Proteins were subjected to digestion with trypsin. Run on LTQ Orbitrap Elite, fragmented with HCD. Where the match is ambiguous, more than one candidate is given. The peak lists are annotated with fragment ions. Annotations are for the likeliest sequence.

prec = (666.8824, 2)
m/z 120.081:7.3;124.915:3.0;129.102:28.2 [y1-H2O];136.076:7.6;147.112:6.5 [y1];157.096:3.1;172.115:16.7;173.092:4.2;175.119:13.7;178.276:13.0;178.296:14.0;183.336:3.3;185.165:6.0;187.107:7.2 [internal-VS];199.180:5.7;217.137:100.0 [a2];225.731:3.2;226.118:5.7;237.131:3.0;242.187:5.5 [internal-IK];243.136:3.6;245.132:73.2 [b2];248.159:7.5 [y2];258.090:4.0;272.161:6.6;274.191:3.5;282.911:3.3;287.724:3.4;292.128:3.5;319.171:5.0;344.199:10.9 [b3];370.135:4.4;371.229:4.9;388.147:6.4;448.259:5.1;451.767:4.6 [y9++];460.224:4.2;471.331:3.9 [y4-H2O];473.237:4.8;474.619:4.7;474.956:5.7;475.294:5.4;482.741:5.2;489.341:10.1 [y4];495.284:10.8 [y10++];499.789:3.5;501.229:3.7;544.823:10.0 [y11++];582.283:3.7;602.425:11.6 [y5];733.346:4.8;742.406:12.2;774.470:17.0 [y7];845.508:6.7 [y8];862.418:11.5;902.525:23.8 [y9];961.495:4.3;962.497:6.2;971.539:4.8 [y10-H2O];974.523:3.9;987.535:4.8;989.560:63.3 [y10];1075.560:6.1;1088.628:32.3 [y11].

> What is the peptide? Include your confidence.
MLVSGAGDIKLTK (prob. 99%)
Probably mixed in: TAVVVGTVTDDVR, 2+, precursor 666.36. Ions: b2 (173.09), y1 (175.12), b3 (272.16), b4 (371.23), y8 (862.42), y9 (961.50)